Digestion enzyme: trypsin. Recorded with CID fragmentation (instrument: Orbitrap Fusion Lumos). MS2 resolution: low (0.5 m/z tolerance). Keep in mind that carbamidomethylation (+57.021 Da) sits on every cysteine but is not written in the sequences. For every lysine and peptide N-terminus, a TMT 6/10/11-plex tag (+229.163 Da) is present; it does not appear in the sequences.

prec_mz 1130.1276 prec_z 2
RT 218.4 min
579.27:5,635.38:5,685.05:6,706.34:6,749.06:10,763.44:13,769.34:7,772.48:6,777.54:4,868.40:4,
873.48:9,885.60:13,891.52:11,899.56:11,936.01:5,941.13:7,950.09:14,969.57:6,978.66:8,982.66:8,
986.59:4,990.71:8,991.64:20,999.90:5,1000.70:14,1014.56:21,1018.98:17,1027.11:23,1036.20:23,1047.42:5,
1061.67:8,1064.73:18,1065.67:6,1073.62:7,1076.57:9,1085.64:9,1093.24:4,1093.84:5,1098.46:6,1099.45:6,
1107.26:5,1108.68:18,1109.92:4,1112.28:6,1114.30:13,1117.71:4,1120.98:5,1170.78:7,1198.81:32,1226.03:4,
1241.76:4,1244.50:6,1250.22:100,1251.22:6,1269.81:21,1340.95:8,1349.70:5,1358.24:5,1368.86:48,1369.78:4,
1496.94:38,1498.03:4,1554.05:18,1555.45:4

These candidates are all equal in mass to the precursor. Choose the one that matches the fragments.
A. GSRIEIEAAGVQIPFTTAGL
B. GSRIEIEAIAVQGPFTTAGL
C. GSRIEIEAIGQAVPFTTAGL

B; GSRIEIEAIAVQGPFTTAGL. Matched ions (b and y): 13 for A, 24 for B and 15 for C.

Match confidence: 99%
Matched peaks: y7 (706.34), b12^2+ (749.06), y8 (763.44), b5 (772.48), y9-H2O (873.48), b6 (885.60), y9 (891.52), b15^2+ (899.56), b16^2+ (950.09), a7 (986.59), y10 (990.71), b17^2+ (1000.70), b7 (1014.56), b18^2+ (1036.20), y11 (1061.67), b19^2+ (1064.73), b8 (1085.64), a9 (1170.78), b9 (1198.81), a10 (1241.76), b10 (1269.81), a11 (1340.95), b11 (1368.86), b11 isotope (1369.78), b12 (1496.94), b12 isotope (1498.03), b13 (1554.05)